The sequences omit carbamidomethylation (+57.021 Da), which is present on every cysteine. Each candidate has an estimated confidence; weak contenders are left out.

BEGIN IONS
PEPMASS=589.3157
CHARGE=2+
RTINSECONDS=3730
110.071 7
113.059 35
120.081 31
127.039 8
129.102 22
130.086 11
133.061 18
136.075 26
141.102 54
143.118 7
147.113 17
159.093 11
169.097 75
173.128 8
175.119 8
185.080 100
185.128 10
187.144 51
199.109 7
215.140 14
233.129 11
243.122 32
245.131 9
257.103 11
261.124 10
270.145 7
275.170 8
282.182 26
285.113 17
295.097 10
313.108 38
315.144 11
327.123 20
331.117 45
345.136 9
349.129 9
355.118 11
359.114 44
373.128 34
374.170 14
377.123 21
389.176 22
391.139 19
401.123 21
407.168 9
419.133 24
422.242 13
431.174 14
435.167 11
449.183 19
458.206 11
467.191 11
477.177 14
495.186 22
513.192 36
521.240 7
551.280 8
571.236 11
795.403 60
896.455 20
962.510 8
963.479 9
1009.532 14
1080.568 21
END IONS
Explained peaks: {"immonium F": 120.081, "y1-H2O": 129.102, "y1-NH3": 130.086, "a2": 141.102, "y1": 147.113, "b2": 169.097, "y2": 275.170, "b3": 282.182, "int. PFE": 374.170, "y3": 422.242, "int. PFEF": 521.240, "y4": 551.280, "y6": 795.403, "y7": 896.455, "y8": 1009.532, "y9": 1080.568}
Assignment: PALTPFEFQK (firm, 99%)
Formula: C57H84N12O15 | Theoretical neutral mass: 1176.6179 Da | Explained intensity: 30% | Backbone bonds with an ion: 8 of 9 | Observed mass: 1176.617 Da | Order not fixed by the main ion series: P5-F6

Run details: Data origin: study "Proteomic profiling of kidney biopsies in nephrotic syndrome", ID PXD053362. Sample: Homo sapiens. The proteins were cleaved with trypsin. Data were collected with HCD fragmentation on Orbitrap Exploris 480.